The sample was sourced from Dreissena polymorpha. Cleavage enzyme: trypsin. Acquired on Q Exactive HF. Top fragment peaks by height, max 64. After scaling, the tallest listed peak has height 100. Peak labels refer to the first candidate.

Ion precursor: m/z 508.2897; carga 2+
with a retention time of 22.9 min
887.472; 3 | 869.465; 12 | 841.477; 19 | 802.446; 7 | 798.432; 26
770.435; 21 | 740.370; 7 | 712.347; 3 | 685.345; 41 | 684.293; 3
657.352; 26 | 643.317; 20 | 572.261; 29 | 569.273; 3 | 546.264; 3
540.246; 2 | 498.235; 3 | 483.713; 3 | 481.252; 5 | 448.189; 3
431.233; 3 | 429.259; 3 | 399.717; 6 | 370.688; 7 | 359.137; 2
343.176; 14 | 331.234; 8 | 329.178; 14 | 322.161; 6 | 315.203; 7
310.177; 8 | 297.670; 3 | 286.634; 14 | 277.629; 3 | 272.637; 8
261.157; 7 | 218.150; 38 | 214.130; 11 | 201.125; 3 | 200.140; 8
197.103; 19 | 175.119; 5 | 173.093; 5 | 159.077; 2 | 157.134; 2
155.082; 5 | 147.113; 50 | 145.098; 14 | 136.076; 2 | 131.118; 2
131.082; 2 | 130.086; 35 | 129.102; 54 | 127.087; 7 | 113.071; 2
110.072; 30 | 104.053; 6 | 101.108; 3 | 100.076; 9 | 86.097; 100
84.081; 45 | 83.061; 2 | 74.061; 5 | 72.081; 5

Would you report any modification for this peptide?
Yes. The peptide carries the following: carbamidomethylation on C5.

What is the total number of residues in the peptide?
Residue count: 9.

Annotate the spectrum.
* 74.061 = imm T
* 84.081 = imm K-NH3
* 86.097 = imm L/I
* 101.108 = imm K
* 129.102 = y1-H2O
* 130.086 = y1-NH3
* 147.113 = y1
* 197.103 = b2-NH3
* 200.140 = y2-H2O
* 201.125 = y2-NH3
* 214.130 = b2
* 218.150 = y2
* 277.629 = b5-H2O++
* 286.634 = b5++
* 331.234 = y3
* 343.176 = b6++
* 359.137 = int. PTC[Carbamidomethyl]
* 399.717 = b7++
* 572.261 = b5
* 657.352 = a6
* 685.345 = b6
* 770.435 = a7
* 798.432 = b7
* 802.446 = y7
* 841.477 = a8
* 869.465 = b8

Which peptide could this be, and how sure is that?
GRPTC[Carbamidomethyl]ILAK - 90%

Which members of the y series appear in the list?
y1, y2, y3 and y7.

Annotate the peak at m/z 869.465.
mz=869.465; ion=b8; description=the first 8 residues (GRPTCILA), charge 1+

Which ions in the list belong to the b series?
b2, b5, b6, b7 and b8.